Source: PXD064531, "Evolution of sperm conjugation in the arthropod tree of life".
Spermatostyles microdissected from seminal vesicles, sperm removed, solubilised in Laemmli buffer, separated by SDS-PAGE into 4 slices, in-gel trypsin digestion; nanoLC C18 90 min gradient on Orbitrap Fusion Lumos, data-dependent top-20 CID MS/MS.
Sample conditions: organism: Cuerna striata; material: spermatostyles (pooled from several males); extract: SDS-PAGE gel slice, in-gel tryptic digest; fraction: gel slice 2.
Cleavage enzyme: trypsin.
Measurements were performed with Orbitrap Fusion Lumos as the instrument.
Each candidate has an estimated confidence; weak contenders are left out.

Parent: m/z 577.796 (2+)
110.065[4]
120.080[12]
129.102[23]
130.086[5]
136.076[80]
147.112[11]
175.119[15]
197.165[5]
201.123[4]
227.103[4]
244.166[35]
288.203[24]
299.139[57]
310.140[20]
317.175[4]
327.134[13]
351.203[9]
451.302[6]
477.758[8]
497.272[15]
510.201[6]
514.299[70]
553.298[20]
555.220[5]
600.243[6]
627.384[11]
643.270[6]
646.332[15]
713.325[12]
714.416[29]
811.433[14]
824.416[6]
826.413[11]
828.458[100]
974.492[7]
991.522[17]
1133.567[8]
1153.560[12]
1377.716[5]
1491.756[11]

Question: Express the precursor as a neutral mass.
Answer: The m/z less the proton mass (1.00728), all multiplied by 2, is 1153.577 Da.

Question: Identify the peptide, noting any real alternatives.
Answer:
* YYNSIPELR [0.99]

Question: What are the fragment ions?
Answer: {"Y immonium": 136.076, "y1": 175.119, "SI internal": 201.123, "PE internal": 227.103, "y2": 288.203, "a2": 299.139, "b2": 327.134, "y4-NH3": 497.272, "b4-H2O": 510.201, "y4": 514.299, "y5": 627.384, "y6": 714.416, "y7-NH3": 811.433, "y7": 828.458, "y8-NH3": 974.492, "y8": 991.522}

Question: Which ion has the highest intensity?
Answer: Identity of m/z 828.458: y7 - the last 7 residues (NSIPELR), charge 1+.

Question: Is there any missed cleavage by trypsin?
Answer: Zero.